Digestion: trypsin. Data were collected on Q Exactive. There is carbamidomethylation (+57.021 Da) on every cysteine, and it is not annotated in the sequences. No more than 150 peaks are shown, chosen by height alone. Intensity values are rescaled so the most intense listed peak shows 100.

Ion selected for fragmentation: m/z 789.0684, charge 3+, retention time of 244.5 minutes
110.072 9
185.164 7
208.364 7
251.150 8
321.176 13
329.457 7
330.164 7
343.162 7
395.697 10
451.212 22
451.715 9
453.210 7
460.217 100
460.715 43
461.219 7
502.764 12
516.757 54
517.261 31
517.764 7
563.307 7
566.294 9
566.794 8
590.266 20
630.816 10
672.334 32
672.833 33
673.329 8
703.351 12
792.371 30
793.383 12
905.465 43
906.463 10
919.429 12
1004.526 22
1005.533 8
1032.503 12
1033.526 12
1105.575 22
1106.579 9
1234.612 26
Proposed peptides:
- HLSDHLSELVETVLNDLESSK (almost certain)
PTMs: none | Molecular formula: C101H165N27O38 | Theoretical neutral mass: 2364.1809 Da | Precursor mass error: +1.1 ppm | Matched intensity: 94% | Cleavages seen: 14 of 20 | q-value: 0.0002 | Measured neutral mass: 2364.183 Da
Interpreted peaks:
immonium H: 110.072
b2: 251.150
y3: 321.176
internal LSE: 330.164
internal LND: 343.162
b7^2+: 395.697
b8-H2O^2+: 451.212
b8-H2O^2+ 13C: 451.715
b4: 453.210
b8^2+: 460.217
b8^2+ 13C: 460.715
b8^2+ 13C2: 461.219
y9^2+: 502.764
b9^2+: 516.757
b9^2+ 13C: 517.261
b9^2+ 13C2: 517.764
y5: 563.307
b10^2+: 566.294
b10^2+ 13C: 566.794
b5: 590.266
b11^2+: 630.816
b12-H2O^2+: 672.334
b12-H2O^2+ 13C: 672.833
b12-H2O^2+ 13C2: 673.329
b6: 703.351
y7: 792.371
y8: 905.465
y8 13C: 906.463
b8: 919.429
y9: 1004.526
y9 13C: 1005.533
b9: 1032.503
y10: 1105.575
y10 13C: 1106.579
y11: 1234.612